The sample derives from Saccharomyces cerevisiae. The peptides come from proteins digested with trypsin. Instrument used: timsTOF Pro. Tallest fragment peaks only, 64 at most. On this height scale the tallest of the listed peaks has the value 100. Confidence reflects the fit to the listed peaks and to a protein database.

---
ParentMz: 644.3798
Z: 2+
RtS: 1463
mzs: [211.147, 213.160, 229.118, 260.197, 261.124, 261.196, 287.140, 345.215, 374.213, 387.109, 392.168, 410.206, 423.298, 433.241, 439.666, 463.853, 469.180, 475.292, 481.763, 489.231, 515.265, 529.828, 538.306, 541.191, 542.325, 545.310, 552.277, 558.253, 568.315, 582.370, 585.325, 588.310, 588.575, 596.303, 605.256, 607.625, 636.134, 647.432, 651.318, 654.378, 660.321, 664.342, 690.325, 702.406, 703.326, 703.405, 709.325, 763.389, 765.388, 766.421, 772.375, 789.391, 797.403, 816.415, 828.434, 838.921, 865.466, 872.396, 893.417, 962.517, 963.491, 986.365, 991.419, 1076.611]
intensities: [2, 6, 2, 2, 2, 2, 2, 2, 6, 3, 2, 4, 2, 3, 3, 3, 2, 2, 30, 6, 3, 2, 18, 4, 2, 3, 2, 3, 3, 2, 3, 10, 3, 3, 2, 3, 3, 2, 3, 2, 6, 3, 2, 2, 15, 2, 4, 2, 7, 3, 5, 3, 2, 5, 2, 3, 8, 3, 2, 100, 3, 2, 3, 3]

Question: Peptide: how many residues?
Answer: 11 residues long.

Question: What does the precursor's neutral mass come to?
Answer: The expression (m/z − 1.00728) × 2 evaluates to 1286.745 Da.

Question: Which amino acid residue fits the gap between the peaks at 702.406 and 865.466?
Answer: Gap of 163.060 observed, consistent with residue mass 163.063 for tyrosine (Y).

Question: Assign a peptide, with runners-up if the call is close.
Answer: LVLPYLDVDLK [0.99]

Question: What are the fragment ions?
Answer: 962.517 y8, 481.763 y8++, 538.306 y9++, 703.326 PYLDVD internal, 865.466 y7, 213.160 b2, 489.231 PYLD internal, 433.241 y7++, 229.118 LD internal, 260.197 y2, 423.298 b4, 702.406 y6, 261.124 PY internal

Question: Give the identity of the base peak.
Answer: That's y8 at m/z 962.517, in other words the last 8 residues (PYLDVDLK), charge 1+.

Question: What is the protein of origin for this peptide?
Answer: Isocitrate dehydrogenase [NADP] cytoplasmic (IDP2, P41939), residues 30 to 40.

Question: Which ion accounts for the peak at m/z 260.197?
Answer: The ion y2 accounts for m/z 260.197: the last 2 residues (LK), charge 1+.

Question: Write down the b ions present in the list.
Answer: b2 and b4.